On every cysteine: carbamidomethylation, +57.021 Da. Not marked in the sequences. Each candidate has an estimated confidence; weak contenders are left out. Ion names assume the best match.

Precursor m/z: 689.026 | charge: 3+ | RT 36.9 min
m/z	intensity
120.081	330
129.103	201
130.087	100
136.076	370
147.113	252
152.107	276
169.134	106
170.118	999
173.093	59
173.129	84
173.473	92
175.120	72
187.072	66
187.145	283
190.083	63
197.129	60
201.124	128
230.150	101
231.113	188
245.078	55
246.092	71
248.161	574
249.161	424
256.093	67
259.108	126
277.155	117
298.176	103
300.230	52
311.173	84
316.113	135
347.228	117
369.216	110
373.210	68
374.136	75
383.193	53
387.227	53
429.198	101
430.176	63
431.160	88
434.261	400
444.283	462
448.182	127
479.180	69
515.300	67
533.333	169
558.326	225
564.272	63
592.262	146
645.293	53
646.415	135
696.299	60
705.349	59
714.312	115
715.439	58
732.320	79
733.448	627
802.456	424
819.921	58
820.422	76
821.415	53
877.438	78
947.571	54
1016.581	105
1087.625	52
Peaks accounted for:
m/z 147.113: y1
m/z 248.161: y2
m/z 347.228: y3
m/z 444.283: y4
m/z 558.326: y5
m/z 1016.581: y8
m/z 1087.625: y9
m/z 277.155: b2
m/z 592.262: b5
m/z 705.349: b6
m/z 129.103: y1-H2O
m/z 130.087: y1-NH3
m/z 230.150: y2-H2O
m/z 249.161: a2
m/z 564.272: a5
m/z 298.176: int PVT
m/z 311.173: int NPV
m/z 316.113: int EDA
m/z 429.198: int IEDA
m/z 136.076: Y immonium
Best candidate: YIEDAIGESAK[+70.0419]LM[+15.9949]NPVTK, 90%
Mods: butyrylation on K11 and oxidation on M13
Calculated monoisotopic mass: 2064.0449 Da
Intensity explained: 37%
Bonds covered: 10 of 17
Protein: Vesicular glutamate transporter 1 (Slc17a7, Q3TXX4)
Protein's organism: Mus musculus

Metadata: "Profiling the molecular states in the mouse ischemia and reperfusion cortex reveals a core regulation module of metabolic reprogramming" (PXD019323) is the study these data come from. Sample from Mus musculus. Digestion was done with trypsin. Fragmentation by HCD; spectra measured on Q Exactive Plus.